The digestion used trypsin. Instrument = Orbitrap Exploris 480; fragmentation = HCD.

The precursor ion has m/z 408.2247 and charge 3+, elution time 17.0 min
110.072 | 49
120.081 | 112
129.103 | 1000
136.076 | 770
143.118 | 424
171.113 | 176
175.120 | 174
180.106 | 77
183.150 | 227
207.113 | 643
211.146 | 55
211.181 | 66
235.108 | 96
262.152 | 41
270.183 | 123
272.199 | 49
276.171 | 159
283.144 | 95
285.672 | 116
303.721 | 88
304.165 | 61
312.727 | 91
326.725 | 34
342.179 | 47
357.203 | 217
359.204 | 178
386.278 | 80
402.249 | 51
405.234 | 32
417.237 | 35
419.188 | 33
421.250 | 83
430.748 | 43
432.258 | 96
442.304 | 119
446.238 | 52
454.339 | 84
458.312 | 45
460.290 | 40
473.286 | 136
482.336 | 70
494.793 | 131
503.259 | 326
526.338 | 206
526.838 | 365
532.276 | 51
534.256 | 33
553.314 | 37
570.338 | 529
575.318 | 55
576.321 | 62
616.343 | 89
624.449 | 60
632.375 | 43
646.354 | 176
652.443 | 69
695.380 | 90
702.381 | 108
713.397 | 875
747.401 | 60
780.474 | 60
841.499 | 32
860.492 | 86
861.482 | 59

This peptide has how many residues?
Residues: 11.

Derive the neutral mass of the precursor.
Neutral mass: 1221.652 Da; formula: (m/z − 1.00728) × 3.

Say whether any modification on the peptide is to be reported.
No, none to report.

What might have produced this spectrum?
AYFKPIGSPSR
Estimated probability: 99%

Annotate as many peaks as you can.
m/z 175.12: y1+
m/z 262.15: y2+
m/z 359.20: y3+
m/z 180.11: y3++
m/z 446.24: y4+
m/z 503.26: y5+
m/z 616.34: y6+
m/z 713.40: y7+
m/z 357.20: y7++
m/z 841.50: y8+
m/z 421.25: y8++
m/z 576.32: y10++
m/z 235.11: b2+
m/z 304.17: b5++
m/z 342.18: y3-NH3+
m/z 695.38: y7-H2O+
m/z 207.11: a2+
m/z 143.12: internal IG-CO
m/z 171.11: internal IG
m/z 183.15: internal PI-CO
m/z 211.15: internal PI
m/z 276.17: internal FK
m/z 120.08: Imm-F
m/z 136.08: Imm-Y

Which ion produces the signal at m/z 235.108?
The peak at m/z 235.108 is b2+: the first 2 residues (AY), charge 1+.

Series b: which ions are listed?
b2 and b5.